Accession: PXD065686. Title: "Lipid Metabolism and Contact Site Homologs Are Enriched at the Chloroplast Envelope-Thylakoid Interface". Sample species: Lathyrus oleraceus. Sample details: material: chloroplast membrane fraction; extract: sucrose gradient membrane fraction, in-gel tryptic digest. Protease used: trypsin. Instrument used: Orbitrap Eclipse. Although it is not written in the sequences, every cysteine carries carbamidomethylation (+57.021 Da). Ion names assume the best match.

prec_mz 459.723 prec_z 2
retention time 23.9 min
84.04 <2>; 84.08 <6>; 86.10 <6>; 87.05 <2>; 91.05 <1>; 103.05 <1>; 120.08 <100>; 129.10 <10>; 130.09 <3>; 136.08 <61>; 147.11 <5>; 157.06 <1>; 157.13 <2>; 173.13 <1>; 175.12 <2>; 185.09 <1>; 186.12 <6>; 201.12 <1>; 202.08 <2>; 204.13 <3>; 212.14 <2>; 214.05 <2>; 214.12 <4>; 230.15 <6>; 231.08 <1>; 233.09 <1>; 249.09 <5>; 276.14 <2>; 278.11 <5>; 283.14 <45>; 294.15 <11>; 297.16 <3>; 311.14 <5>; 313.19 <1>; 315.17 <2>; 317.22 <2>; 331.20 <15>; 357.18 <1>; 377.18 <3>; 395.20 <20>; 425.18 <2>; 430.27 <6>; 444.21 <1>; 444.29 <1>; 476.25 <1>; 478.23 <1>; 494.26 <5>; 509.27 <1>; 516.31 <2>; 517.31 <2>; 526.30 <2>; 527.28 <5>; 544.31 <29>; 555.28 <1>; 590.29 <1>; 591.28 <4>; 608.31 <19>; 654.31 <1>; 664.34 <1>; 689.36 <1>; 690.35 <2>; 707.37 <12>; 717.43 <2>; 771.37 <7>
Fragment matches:
84.08 → K-NH3 immonium
87.05 → N immonium
120.08 → F immonium
129.10 → y1-H2O
130.09 → y1-NH3
136.08 → Y immonium
147.11 → y1
173.13 → internal VT-CO
186.12 → internal NV-CO
201.12 → internal VT
214.12 → internal NV
230.15 → y2-CH4SO
231.08 → internal TM[Oxidation]-H2O
249.09 → internal TM[Oxidation]
276.14 → y2-H2O
278.11 → internal YN
283.14 → a2
294.15 → y2
297.16 → internal NVT-H2O
311.14 → b2
315.17 → internal NVT
331.20 → y3-CH4SO
377.18 → y3-H2O
395.20 → y3
425.18 → b3
430.27 → y4-CH4SO
476.25 → y4-H2O
478.23 → internal YNVT
494.26 → y4
544.31 → y5-CH4SO
590.29 → y5-H2O
591.28 → y5-NH3
608.31 → y5
707.37 → y6-CH4SO
771.37 → y6
Match: FYNVTM[Oxidation]K
Chance of being right: 99%
PTMs: oxidation on M6
Backbone bonds with an ion: 6 of 6
Residues whose order the peaks leave open: none